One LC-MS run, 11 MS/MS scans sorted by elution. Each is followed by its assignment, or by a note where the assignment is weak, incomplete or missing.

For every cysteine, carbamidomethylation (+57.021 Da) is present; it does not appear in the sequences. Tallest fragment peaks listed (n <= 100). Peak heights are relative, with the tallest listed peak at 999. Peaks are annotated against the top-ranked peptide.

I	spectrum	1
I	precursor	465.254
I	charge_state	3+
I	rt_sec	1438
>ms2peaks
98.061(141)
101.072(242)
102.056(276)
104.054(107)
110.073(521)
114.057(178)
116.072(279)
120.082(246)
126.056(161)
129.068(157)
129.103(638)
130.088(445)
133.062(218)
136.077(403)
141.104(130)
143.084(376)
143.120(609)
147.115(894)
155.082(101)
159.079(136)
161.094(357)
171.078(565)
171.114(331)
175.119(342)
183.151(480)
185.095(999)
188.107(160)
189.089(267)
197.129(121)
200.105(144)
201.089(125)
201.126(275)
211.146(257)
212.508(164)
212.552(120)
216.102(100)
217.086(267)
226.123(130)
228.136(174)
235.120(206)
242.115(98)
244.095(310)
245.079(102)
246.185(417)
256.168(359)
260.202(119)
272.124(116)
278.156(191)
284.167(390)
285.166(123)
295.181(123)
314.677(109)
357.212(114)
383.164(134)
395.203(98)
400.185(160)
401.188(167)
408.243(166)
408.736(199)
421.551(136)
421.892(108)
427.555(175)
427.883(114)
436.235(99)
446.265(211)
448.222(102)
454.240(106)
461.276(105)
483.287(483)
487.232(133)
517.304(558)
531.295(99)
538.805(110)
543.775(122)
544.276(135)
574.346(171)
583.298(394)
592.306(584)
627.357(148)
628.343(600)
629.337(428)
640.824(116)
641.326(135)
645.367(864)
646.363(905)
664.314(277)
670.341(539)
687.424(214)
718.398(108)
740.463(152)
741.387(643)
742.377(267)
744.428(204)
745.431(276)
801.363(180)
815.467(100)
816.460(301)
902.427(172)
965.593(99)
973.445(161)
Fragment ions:
110.073: imm H
175.119: y1
183.151: a2
211.146: b2
395.203: y10+++
401.188: y6++
427.555: y11+++
487.232: y8++
543.775: y9++
544.276: y9++ 13C
583.298: y10-H2O++
592.306: y10++
640.824: y11++
641.326: y11++ 13C
664.314: y5
801.363: y6
902.427: y7
973.445: y8
Possible sequences:
#1 IPPLATHTICDR (prob. 90%)
PTMs: only the fixed ones; Elemental formula: C60H100N18O18S; Observed mass: 1392.740 Da; Residues whose order the peaks leave open: T8-D11

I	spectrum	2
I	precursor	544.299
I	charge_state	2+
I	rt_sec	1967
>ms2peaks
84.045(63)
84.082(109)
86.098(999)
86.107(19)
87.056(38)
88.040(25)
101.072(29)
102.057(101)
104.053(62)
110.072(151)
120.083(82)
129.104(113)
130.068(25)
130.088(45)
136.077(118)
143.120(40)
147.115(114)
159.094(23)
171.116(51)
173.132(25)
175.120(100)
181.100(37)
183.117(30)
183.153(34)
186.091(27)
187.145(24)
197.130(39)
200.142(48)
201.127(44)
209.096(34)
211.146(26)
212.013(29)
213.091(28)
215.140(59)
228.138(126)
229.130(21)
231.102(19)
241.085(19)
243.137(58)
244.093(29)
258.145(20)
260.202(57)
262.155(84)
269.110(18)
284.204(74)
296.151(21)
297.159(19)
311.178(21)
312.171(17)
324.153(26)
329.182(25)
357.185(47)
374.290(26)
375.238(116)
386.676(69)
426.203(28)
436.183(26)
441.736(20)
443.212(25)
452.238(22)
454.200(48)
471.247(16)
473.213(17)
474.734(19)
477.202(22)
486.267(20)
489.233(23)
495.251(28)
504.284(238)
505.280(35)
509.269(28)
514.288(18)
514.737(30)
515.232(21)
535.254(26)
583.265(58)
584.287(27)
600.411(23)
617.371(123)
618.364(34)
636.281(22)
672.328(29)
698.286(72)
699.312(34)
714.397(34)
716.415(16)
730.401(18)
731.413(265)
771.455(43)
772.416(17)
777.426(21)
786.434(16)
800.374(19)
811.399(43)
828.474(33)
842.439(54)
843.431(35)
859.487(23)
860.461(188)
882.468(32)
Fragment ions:
84.045: imm E-H2O
86.098: imm L/I
87.056: a2
102.057: imm E
143.120: int. GL-CO
171.116: int. GL
173.132: int. LS-CO
175.120: y1
183.117: int. LS-H2O
200.142: a3
201.127: int. LS
215.140: int. LE-CO
228.138: b3
243.137: int. LE
262.155: y2
357.185: b4
375.238: y3
454.200: b5-NH3
486.267: y4-H2O
504.284: y4
617.371: y5
714.397: y6-NH3
731.413: y6
842.439: y7-H2O
843.431: y7-NH3
860.461: y7
Possible sequences:
#1 GGLENLELSR (prob. 99%)
PTMs: none; Elemental formula: C45H78N14O17; Observed mass: 1086.583 Da; Residues whose order the peaks leave open: G1-L3

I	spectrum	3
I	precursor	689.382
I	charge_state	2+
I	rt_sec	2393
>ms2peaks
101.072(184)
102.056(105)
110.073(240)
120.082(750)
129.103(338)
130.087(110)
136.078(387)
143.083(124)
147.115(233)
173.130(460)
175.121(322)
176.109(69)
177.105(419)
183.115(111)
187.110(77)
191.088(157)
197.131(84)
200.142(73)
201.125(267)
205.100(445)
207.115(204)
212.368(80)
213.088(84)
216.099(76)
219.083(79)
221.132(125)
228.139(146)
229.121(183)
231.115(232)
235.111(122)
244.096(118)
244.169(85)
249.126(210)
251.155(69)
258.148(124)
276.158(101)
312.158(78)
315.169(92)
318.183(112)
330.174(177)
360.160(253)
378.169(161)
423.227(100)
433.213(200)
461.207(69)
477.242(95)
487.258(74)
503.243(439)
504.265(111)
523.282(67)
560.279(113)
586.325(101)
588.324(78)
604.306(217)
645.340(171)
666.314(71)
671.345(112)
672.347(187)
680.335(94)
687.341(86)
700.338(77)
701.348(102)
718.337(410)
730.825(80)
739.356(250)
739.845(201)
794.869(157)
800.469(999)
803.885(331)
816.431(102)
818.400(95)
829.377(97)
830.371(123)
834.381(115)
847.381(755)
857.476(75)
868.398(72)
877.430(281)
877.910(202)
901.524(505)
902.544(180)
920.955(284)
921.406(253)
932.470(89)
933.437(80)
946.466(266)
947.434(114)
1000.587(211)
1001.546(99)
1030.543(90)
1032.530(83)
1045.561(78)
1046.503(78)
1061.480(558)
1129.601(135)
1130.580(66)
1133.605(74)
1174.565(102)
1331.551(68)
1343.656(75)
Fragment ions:
102.056: imm E
120.082: imm F
175.121: y1
216.099: int. GAS
221.132: a2
231.115: b2-H2O
249.126: b2
258.148: int. VTG
360.160: b3-H2O
378.169: b3
477.242: b4
560.279: b5-H2O
586.325: y6-H2O
800.469: y8
901.524: y9
932.470: b9
1000.587: y10
Possible sequences:
#1 FTEVTPVTGASLR (prob. 99%)
PTMs: none; Elemental formula: C61H100N16O20; Observed mass: 1376.749 Da; Residues whose order the peaks leave open: F1-T2, P6-G9, A10-L12

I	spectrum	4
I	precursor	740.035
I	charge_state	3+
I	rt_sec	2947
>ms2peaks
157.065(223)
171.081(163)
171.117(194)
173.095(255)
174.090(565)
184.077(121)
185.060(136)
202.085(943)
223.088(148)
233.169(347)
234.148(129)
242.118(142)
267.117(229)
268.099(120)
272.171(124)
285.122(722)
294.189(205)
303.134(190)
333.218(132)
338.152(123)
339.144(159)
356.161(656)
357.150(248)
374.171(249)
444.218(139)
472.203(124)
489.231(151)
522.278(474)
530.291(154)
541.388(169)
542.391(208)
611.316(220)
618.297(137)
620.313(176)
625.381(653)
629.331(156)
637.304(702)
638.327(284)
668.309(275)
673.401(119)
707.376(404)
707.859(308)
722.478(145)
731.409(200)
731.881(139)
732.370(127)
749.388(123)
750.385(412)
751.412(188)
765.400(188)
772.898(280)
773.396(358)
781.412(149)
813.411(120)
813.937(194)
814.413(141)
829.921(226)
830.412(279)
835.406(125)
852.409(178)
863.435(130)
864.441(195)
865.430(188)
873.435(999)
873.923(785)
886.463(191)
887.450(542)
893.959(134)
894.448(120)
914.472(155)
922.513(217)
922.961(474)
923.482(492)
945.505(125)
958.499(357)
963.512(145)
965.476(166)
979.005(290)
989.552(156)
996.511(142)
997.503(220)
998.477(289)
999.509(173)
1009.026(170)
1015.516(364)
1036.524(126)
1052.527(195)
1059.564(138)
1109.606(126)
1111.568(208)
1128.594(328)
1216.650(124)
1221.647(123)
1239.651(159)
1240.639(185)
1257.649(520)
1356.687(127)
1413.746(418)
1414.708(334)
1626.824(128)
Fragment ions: no assignments
Possible sequences: unknown
Observed mass: 2217.083 Da

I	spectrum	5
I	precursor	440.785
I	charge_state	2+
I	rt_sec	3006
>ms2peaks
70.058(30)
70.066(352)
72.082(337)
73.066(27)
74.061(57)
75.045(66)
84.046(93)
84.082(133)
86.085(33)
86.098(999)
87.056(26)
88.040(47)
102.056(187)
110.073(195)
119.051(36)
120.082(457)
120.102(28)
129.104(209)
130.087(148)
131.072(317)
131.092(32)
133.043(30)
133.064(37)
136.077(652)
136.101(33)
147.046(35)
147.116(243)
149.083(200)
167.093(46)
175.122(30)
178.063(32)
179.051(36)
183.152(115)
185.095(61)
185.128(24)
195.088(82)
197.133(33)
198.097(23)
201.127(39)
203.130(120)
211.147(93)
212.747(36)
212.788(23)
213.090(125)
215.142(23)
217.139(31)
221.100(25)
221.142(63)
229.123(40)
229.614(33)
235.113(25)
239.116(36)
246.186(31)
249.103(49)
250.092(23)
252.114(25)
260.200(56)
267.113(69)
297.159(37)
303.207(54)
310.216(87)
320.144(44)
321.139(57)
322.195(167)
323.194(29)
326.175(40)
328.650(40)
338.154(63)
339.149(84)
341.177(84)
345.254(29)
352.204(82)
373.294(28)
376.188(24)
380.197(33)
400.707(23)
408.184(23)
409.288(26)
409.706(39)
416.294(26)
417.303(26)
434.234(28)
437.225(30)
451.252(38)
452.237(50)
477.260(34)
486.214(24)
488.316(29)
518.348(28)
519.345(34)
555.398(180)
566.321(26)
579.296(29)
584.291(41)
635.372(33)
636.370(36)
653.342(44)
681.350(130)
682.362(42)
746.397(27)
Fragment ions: no assignments
Possible sequences: no peptide assigned
Observed mass: 879.555 Da

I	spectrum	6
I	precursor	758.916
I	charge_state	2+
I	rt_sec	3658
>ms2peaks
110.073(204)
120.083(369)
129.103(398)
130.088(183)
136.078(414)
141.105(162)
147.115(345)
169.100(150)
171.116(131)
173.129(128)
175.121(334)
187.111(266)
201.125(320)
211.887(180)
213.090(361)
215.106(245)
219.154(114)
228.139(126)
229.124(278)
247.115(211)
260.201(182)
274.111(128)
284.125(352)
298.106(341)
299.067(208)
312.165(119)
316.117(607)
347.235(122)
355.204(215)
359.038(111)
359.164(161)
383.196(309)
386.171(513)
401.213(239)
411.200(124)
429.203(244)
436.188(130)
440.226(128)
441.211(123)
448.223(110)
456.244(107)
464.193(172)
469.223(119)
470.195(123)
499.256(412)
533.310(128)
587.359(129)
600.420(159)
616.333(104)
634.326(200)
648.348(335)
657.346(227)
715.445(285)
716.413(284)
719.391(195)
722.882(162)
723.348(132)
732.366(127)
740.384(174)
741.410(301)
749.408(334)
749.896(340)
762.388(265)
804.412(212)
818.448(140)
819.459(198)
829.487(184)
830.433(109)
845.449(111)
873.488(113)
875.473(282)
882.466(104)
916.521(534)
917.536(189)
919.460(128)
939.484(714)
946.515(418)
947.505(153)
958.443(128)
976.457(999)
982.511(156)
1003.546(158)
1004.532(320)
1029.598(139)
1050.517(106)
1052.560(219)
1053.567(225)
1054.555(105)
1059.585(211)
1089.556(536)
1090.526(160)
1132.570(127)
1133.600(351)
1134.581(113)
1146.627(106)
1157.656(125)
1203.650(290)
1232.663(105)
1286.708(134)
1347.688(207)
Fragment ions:
175.121: y1
187.111: a2
215.106: b2
440.226: b5-H2O
448.223: y4
634.326: y6
762.388: y7
875.473: y8
946.515: y9
1059.585: y10
1146.627: y11
1203.650: y12
Possible sequences:
#1 DVVGSLALQSVGESR (prob. 90%)
PTMs: none; Elemental formula: C63H109N19O24; Observed mass: 1515.817 Da; Residues whose order the peaks leave open: D1-V2, S10-V11, G12-S14

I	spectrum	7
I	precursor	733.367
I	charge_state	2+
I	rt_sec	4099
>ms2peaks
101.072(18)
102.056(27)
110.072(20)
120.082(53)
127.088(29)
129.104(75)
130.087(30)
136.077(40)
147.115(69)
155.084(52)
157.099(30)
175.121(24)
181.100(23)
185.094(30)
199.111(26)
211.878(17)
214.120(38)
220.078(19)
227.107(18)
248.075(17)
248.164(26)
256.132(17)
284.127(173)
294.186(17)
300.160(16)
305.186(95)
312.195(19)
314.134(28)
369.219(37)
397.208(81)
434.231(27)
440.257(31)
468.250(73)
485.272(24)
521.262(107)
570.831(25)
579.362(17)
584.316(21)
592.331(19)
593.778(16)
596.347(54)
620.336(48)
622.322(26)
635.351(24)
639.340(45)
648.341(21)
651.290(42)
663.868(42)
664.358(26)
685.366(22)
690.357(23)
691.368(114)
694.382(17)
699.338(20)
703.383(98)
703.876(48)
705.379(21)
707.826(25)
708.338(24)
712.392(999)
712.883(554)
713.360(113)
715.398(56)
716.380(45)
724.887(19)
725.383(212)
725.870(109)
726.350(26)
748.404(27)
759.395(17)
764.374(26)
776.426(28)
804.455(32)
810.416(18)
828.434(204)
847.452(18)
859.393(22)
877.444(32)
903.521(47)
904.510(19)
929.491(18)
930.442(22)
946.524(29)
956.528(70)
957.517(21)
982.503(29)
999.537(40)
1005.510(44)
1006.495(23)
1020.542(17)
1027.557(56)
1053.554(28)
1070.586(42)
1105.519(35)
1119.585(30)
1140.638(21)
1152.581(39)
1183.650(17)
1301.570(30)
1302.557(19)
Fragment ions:
101.072: imm Q
102.056: imm E
120.082: imm F
157.099: a2
175.121: y1
185.094: b2
314.134: b3
748.404: y6
877.444: y7
1005.510: y8
1152.581: y9
Possible sequences:
#1 SPEFQEMSLLER (prob. 35%)
Observed mass: 1464.719 Da

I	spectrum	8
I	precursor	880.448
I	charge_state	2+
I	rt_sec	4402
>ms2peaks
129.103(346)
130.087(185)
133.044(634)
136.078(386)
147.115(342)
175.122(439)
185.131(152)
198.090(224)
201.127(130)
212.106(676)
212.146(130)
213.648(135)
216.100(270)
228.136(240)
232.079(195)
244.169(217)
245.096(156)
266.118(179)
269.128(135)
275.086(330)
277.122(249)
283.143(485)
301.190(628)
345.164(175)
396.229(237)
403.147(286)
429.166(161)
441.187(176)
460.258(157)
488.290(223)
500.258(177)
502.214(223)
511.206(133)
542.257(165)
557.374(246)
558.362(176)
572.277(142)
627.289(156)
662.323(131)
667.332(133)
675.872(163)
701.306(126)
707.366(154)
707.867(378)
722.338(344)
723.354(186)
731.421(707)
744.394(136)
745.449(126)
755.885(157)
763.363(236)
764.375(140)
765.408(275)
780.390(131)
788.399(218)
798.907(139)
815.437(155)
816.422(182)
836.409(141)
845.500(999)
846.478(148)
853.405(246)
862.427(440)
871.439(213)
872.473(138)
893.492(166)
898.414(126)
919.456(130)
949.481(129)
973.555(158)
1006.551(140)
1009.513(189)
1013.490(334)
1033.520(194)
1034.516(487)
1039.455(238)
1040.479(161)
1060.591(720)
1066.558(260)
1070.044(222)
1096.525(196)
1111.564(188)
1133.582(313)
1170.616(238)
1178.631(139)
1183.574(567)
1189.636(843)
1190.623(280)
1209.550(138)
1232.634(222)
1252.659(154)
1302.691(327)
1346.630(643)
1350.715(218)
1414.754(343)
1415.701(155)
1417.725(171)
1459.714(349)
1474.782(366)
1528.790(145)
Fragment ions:
129.103: y1-H2O
130.087: y1-NH3
133.044: imm C(cam)
147.115: y1
212.106: b2
269.128: b3
429.166: b4
511.206: b5-NH3
627.289: b6
731.421: y7
871.439: precursor-H2O++
898.414: b9
919.456: y9
1034.516: y10
1133.582: y11
1232.634: y12
Possible sequences:
#1 NPGCVVVDGMPPGVSFK (prob. 85%)
PTMs: only the fixed ones; Elemental formula: C77H122N20O23S2; Observed mass: 1758.881 Da; Residues whose order the peaks leave open: N1-P2, P11-F16

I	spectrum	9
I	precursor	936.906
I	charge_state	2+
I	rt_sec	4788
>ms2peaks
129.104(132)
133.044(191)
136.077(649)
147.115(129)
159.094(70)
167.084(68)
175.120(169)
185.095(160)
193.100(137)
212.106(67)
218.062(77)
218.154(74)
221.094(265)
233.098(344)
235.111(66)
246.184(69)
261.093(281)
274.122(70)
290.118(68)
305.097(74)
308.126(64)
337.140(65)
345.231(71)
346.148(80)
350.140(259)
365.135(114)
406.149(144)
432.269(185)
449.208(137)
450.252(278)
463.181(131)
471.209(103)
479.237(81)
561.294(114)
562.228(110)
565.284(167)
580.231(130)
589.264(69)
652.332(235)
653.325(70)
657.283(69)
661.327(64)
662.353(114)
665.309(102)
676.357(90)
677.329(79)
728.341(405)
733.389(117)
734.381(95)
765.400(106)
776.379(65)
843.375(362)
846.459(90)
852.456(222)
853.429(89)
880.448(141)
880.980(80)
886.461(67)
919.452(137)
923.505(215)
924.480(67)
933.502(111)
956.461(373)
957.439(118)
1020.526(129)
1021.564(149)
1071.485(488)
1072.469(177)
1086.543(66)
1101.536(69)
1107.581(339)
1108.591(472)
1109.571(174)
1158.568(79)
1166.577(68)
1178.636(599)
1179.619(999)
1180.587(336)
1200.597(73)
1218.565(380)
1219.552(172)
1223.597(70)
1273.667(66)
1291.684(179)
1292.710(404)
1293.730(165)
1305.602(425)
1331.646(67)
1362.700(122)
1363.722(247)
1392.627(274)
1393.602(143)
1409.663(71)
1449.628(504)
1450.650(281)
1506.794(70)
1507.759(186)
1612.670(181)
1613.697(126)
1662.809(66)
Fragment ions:
136.077: imm Y
175.120: y1
233.098: a2
261.093: b2
290.118: int. YGS-H2O
308.126: int. YGS
350.140: int. SFD
406.149: b3-H2O
450.252: y3
565.284: y4
728.341: y5
843.375: y6
956.461: y7
1071.485: y8
1218.565: y9
1305.602: y10
1392.627: y11
1449.628: y12
Possible sequences:
#1 EMYGSSFDLDYDFQR (prob. 99%)
PTMs: none; Elemental formula: C83H113N19O29S; Observed mass: 1871.797 Da; Residues whose order the peaks leave open: E1-M2, F13-Q14

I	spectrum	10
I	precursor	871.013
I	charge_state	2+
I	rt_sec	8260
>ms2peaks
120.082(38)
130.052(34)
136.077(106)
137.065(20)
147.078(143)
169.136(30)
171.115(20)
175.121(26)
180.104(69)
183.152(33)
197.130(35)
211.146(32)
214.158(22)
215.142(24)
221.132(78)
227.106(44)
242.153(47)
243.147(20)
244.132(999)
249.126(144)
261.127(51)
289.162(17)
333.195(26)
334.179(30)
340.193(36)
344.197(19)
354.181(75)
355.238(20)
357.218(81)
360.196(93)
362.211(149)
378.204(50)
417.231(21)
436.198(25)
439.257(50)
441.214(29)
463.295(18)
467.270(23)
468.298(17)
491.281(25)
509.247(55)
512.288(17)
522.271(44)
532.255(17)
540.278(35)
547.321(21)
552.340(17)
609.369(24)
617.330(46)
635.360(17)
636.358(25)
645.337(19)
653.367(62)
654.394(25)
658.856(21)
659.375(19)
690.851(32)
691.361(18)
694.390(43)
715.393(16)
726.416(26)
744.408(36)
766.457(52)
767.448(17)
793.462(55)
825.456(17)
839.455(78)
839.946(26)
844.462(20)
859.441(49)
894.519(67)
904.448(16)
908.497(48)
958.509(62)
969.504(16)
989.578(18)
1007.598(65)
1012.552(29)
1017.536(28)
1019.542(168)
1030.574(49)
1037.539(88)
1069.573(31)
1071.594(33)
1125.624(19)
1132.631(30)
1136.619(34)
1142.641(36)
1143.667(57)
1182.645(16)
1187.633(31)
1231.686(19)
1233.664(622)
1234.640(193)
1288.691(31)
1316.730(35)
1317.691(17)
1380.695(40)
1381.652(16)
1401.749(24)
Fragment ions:
130.052: y1-NH3
136.077: imm Y
147.078: y1
183.152: int. LP-CO
197.130: b2-H2O
211.146: int. LP
214.158: int. LQ-CO
215.142: b2
227.106: y2-NH3
242.153: int. LQ
244.132: y2
340.193: y3-NH3
354.181: int. PAGQ
355.238: int. LLQ
357.218: y3
360.196: b3-H2O
378.204: b3
441.214: int. PAGQS
463.295: a4
467.270: y4-H2O
491.281: b4
659.375: b6
844.462: b8
1007.598: y9-H2O
1012.552: b10-H2O
1030.574: b10
1125.624: b11-H2O
1136.619: y11-NH3
1143.667: b11
1233.664: y12-NH3
Possible sequences:
#1 ITYLPAGQSVLLQLPQ (prob. 99%)
PTMs: none; Elemental formula: C81H133N19O23; Observed mass: 1740.011 Da; Residues whose order the peaks leave open: I1-T2, P5-A6, G7-Q8, S9-V10, L12-Q13

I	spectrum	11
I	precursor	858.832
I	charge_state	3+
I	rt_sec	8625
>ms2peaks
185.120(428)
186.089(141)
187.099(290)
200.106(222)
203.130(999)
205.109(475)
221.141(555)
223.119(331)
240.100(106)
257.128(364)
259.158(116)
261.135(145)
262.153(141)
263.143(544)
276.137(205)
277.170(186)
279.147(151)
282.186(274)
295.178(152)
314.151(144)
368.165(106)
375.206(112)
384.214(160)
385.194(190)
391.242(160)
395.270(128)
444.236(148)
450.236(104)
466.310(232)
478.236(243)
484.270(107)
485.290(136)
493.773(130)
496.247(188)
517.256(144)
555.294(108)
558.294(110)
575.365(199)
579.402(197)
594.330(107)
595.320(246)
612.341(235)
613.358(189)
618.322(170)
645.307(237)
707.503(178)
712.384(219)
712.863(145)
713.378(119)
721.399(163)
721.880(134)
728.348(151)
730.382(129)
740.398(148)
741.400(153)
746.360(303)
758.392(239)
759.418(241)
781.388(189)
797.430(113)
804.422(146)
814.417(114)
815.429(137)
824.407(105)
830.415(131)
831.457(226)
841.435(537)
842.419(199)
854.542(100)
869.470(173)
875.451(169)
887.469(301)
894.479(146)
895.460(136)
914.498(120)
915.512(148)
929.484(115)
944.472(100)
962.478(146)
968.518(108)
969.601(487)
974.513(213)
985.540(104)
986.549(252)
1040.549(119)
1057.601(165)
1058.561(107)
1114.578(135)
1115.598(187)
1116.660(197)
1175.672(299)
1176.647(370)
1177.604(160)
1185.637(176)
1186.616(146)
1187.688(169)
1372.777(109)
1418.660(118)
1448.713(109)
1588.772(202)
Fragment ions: no assignments
Possible sequences: unidentified
Observed mass: 2573.474 Da

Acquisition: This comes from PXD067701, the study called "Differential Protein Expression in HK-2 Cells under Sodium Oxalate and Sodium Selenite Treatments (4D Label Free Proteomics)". Species: Homo sapiens. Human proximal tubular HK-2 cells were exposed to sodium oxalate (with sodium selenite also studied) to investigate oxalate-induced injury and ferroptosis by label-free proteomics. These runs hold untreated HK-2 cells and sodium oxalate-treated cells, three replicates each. Recorded for this sample: strain: HK-2; material: cells; treatment: sodium oxalate. Proteins were digested with trypsin. Acquisition: HCD on Q Exactive.